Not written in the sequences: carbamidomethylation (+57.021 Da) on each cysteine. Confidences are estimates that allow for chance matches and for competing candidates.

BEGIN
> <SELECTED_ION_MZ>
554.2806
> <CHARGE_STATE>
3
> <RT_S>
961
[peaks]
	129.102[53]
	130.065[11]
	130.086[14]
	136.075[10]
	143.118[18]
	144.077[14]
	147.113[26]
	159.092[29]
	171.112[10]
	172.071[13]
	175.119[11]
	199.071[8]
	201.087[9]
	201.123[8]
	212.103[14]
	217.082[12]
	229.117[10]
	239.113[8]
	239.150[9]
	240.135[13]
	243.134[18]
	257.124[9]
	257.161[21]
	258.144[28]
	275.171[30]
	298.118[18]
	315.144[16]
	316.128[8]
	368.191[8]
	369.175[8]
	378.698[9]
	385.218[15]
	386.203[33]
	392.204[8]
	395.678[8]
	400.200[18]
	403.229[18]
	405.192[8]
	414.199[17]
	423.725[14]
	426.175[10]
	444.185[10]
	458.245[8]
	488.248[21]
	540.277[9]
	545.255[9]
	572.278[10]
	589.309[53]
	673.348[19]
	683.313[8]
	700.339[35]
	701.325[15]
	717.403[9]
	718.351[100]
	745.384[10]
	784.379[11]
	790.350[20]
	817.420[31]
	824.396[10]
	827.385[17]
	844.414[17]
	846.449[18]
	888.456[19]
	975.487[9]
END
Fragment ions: 129.102 y1-H2O; 130.086 y1-NH3; 143.118 int AV-CO; 144.077 a1; 147.113 y1; 159.092 Imm-W; 171.112 int AV; 172.071 b1; 199.071 int ES-H2O; 201.087 int EA; 201.123 int VE-CO; 217.082 int ES; 229.117 int VE; 257.124 int QQ; 257.161 y2-H2O; 258.144 y2-NH3; 275.171 y2; 298.118 int EW-H2O; 315.144 int WQ; 316.128 int EW; 385.218 y3-H2O; 386.203 y3-NH3; 403.229 y3; 414.199 b7-NH3(2+); 426.175 int EWQ-H2O; 444.185 int EWQ; 540.277 b4-NH3; 572.278 y4-NH3; 589.309 y4; 700.339 y5-H2O; 701.325 y5-NH3; 718.351 y5; 745.384 y12(2+); 817.420 y6; 827.385 b7-NH3; 844.414 b7; 888.456 y7
Suggested sequence: (carb)-QKKESEAVEWQQK
Estimated confidence: secure
PTMs: carbamylation on the N-terminus; Chemical formula: C71H113N21O25; Theoretical neutral mass: 1659.8216 Da; Precursor error: -1.0 ppm; From protein: Moesin (MSN, P26038); Protein positions: 436-448; Species: Homo sapiens; Precursor neutral mass: 1659.820 Da

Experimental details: The sample derives from Homo sapiens. Sample conditions: clinical group: histologically normal; time: adult; material: natural killer cells; extract: basic reversed-phase peptide fractionation; method: basic reversed-phase fractionation, LTQ Orbitrap Elite; fraction: 02. The protease used was trypsin. The fragments were produced by HCD.